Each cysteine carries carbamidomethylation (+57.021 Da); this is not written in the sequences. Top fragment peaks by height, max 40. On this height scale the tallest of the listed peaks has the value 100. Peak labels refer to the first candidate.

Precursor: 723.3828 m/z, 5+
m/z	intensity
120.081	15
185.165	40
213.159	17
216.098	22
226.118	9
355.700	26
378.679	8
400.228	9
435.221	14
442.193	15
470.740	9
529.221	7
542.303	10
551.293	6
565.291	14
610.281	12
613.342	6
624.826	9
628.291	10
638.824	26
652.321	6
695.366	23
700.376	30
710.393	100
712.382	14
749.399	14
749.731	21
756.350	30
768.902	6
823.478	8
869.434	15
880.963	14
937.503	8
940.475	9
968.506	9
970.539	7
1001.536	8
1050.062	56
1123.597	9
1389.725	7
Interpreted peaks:
y7	710.39
y21++	1050.06
a2	185.17
y21+++	700.38
y7++	355.70
int. SQ	216.10
y22+++ isotope	749.73
b2	213.16
imm. F	120.08
int. PSQE	442.19
y17++	880.96
y22+++	749.40
int. PSQESV	628.29
y5	542.30
int. PQ	226.12
y3	400.23
y22++	1123.60
b9	968.51
y8	823.48
y20++	1001.54
y18++	937.50
int. PSQES	529.22
y9	970.54
y6	613.34
First choice: VIPSQESVQLASQFPGAITLTHSGGHFIPAAAPQR, 0.90
Elemental formula: C162H254N46O48; Monoisotopic mass: 3611.8849 Da; Source protein: Esterase OVCA2 (OVCA2, Q8WZ82); Protein's organism: Homo sapiens

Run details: The material is from Homo sapiens. The proteins were cleaved with trypsin. Fragmentation | HCD.